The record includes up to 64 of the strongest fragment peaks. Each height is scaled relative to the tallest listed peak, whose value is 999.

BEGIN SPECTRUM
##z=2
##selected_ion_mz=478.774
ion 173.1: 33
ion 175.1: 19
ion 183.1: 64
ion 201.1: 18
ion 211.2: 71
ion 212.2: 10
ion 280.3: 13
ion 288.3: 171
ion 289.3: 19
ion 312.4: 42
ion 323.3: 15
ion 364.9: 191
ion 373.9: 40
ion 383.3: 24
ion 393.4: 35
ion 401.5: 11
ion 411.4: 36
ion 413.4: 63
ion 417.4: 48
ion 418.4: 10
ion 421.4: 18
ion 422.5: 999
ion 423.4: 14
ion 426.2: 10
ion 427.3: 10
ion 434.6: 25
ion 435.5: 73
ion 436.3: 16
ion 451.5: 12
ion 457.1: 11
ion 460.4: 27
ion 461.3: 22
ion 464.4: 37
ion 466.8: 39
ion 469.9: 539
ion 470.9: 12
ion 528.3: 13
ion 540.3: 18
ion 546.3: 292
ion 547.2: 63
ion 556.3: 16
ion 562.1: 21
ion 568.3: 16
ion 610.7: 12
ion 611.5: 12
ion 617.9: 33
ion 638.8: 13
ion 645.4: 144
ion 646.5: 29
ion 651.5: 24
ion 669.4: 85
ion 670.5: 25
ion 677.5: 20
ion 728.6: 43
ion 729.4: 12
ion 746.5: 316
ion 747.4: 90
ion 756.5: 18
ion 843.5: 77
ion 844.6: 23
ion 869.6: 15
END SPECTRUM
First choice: LPTVEELR (confidence 99%)
PTMs: none
Molecular formula: C42H73N11O14
Precursor neutral mass: 955.533 Da
Fragment annotation: 183.1 a2+, 211.2 b2+, 288.3 y2+, 312.4 b3+, 364.9 y6-H2O++, 373.9 y6++, 383.3 a4+, 393.4 b4-H2O+, 411.4 b4+, 417.4 y3+, 418.4 y3+ 13C, 422.5 y7++, 469.9 p-H2O++, 546.3 y4+, 547.2 y4+ 13C, 645.4 y5+, 646.5 y5+ 13C, 651.5 b6-H2O+, 669.4 b6+, 670.5 b6+ 13C, 728.6 y6-H2O+, 746.5 y6+, 747.4 y6+ 13C, 843.5 y7+, 844.6 y7+ 13C

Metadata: Species listed for the study: Bathymodiolus thermophilus and Bathymodiolus azoricus. Digestion was done with trypsin. Fragment m/z values are accurate only to about 0.5.